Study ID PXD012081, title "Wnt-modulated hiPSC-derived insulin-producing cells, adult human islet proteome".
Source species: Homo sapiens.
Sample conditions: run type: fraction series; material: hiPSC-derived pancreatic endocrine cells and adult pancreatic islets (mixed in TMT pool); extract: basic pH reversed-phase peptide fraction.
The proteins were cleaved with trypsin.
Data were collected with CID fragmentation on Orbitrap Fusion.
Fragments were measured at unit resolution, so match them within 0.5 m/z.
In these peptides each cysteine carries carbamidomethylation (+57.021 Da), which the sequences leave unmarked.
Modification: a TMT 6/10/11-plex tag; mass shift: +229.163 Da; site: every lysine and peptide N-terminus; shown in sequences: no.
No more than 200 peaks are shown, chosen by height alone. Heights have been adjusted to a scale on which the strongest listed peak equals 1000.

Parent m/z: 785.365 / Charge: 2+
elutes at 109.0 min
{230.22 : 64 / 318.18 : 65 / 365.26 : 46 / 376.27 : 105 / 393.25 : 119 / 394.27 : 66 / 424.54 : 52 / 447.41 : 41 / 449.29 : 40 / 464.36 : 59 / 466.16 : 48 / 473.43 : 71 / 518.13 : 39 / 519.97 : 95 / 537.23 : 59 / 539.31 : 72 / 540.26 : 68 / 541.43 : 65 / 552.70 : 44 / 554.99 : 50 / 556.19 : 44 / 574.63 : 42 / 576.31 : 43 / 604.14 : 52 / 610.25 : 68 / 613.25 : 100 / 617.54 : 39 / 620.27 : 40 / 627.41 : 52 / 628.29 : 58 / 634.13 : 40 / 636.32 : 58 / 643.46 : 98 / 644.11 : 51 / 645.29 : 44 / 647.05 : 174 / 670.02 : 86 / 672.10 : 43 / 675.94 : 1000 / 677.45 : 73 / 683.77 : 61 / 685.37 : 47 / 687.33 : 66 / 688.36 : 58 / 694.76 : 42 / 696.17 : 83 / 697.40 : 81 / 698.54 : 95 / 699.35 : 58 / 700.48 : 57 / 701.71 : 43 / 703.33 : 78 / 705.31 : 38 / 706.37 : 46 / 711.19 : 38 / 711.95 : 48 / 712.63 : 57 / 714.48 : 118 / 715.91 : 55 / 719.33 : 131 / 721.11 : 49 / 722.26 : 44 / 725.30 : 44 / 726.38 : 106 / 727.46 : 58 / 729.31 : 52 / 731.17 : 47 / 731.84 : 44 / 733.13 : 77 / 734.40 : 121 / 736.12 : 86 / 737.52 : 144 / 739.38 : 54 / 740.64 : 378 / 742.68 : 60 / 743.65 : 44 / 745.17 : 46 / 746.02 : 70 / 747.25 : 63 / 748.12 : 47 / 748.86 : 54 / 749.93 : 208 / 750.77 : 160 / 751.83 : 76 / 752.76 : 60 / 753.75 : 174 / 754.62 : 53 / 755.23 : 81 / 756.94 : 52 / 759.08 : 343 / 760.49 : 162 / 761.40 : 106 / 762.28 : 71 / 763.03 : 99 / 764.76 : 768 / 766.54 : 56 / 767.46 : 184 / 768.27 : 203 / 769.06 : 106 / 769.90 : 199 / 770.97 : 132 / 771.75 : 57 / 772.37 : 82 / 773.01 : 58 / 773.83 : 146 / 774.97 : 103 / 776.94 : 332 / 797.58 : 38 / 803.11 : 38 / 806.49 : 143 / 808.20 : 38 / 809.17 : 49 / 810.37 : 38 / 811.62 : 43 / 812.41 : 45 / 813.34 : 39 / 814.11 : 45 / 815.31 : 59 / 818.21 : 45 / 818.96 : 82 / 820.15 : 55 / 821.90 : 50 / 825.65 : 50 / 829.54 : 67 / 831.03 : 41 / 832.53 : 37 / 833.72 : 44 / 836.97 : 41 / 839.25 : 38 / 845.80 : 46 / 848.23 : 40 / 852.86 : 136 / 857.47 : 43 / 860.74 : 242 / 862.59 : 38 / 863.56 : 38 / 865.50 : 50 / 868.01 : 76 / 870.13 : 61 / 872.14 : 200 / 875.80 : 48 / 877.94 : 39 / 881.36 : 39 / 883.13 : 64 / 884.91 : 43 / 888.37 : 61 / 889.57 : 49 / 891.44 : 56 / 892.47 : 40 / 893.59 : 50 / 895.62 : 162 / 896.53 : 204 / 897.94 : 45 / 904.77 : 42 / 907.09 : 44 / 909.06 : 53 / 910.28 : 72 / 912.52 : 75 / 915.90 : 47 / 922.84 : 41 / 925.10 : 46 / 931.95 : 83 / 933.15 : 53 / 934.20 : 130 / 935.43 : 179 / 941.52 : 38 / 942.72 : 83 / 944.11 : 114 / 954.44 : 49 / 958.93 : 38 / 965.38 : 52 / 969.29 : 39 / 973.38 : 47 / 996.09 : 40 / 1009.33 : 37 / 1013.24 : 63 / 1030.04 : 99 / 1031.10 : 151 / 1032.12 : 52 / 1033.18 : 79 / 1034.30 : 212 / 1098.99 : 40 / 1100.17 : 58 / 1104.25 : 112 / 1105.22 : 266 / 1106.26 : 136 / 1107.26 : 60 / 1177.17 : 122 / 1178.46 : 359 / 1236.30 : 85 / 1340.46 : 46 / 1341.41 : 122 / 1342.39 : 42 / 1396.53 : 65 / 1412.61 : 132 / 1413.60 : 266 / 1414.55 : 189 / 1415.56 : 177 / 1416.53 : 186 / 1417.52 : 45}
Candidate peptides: {"YFSCFVAMCR": "90%"}
PTMs: only the fixed ones; Chemical formula: C67[13C]4H105N16[15N]O17S3; Theoretical neutral mass: 1568.7141 Da; Matched intensity: 2%; Backbone bonds with an ion: 5 of 9; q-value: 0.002; From protein: Chromodomain-helicase-DNA-binding protein 7 (CHD7, Q9P2D1); Measured neutral mass: 1568.715 Da; Residues whose order the peaks leave open: F2-S3, C4-F5, M8-R10
Fragment matches:
* 393.25 = b1
* 537.23 = y4
* 636.32 = y5
* 627.41 = b3
* 466.16 = y3
* 365.26 = a1